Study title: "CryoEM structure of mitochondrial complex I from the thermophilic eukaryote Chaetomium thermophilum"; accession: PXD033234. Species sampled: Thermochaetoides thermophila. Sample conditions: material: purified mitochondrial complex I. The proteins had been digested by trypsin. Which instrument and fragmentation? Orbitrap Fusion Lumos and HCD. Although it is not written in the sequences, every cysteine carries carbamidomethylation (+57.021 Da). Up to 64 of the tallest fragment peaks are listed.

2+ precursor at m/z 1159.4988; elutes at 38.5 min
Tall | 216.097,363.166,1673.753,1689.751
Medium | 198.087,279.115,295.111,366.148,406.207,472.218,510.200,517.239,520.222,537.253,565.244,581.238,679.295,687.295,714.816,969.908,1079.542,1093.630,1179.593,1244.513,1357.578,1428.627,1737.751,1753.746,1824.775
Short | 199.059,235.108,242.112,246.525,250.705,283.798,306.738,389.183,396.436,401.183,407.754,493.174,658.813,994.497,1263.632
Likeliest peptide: TNFMAPGM[Oxidation]EEDRPM[Oxidation]GQIAYGA [45%]; or TNFM[Oxidation]APGMEEDRPM[Oxidation]GQIAYGA [30%]; or TNFM[Oxidation]APGM[Oxidation]EEDRPMGQIAYGA [15%]
Source protein: NADH-ubiquinone oxidoreductase 78 kDa subunit, mitochondrial (CTHT_0005960, G0RYA1); Location: 730-750
What each peak is, taking the likeliest candidate: 1753.75 [y(16)], 1824.78 [y(17) +A], 216.10 [b(2) +TN], 363.17 [b(3) +F], 565.24 [b(5) +MA], 1689.75 [y(16)-CH4SO], 969.91 [y(18)-NH3²⁺], 198.09 [b(2)-H2O], 1428.63 [b(13)-CH4SO]